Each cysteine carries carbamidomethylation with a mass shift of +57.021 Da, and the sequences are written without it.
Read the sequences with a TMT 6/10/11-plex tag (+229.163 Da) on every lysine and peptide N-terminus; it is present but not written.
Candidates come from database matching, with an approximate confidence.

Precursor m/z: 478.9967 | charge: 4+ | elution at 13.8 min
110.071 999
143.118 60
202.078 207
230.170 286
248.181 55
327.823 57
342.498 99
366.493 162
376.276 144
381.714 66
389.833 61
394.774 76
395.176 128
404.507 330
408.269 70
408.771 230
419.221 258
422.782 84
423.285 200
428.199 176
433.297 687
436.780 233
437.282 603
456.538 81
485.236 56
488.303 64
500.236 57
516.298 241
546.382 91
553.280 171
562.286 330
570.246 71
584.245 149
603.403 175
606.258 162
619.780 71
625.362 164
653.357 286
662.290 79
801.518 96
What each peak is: 376.28 [y1 +K], 433.30 [y2 +G], 546.38 [y3 +I], 603.40 [y4 +G], 562.29 [y9²⁺], 516.30 [b3 +GTQ], 653.36 [b4 +H], 366.49 [b8³⁺], 606.26 [b9²⁺ +N], 404.51 [b9³⁺], 456.54 [b11³⁺ +VG], 553.28 [y9-H2O²⁺], 488.30 [a3], 625.36 [a4], 500.24 [QHHP internal], 110.07 [H immonium], 230.17 [tag ion]
Best match: GTQHHPGDNVGIGK with a calcium ion in place of two protons (+37.947 Da) (unlocalised) [highly likely]
From protein: Large ribosomal subunit protein bL27 (rpmA, A0A0N0IWM7) | Position in protein: 42-55 | Precursor neutral mass: 1911.958 Da

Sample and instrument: Taxon: Chryseobacterium sp. P567. Sample details: strain: WX1; material: cells; time: 24 h; medium: doxycycline degradation medium. Digestion of the proteins employed trypsin. Spectra were acquired by HCD fragmentation; the instrument was Orbitrap Exploris 480.